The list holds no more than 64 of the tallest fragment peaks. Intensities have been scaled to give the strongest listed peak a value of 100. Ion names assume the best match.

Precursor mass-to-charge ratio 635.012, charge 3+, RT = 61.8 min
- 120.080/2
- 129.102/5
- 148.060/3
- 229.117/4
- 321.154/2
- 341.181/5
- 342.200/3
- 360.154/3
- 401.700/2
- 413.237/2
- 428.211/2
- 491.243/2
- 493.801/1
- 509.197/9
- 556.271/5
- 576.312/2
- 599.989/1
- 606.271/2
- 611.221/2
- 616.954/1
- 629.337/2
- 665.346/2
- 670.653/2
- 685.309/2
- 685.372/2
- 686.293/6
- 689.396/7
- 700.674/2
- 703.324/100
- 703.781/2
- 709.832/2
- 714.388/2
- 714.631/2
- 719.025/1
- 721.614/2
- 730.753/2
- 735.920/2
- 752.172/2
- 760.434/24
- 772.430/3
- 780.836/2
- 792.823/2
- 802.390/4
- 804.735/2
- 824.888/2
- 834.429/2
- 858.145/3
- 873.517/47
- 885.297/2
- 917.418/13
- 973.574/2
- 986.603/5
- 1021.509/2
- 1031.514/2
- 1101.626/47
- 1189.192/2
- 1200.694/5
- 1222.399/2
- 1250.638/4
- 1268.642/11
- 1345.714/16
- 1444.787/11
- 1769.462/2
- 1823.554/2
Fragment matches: [(148.060, "y1 +E"), (491.243, "y4 +KSQ"), (606.271, "y5 +D"), (703.324, "y6 +P"), (802.390, "y7 +V"), (401.700, "y7++"), (917.418, "y8 +D"), (576.312, "b6"), (689.396, "b7 +L"), (760.434, "b8 +A"), (873.517, "b9 +L"), (986.603, "b10 +L"), (493.801, "b10++"), (1101.626, "b11 +D"), (1200.694, "b12 +V"), (685.309, "y6-H2O"), (686.293, "y6-NH3"), (629.337, "precursor-NH3+++"), (229.117, "int(LD)"), (341.181, "int(PDK)"), (342.200, "int(LLD)"), (413.237, "int(ALLD)"), (428.211, "int(PDKS)"), (556.271, "int(PDKSQ)")]
Top candidate: GAGYKVLALLDVPDKSQE - secure
Elemental formula: C85H139N21O28 | Intensity explained: 71% | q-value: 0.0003 | Protein match: Golgi-resident adenosine 3',5'-bisphosphate 3'-phosphatase (BPNT2, Q2KJ53)

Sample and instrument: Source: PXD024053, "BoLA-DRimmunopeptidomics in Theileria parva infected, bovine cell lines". Organism: Bos taurus. No digest: the peptides were measured without adding a protease.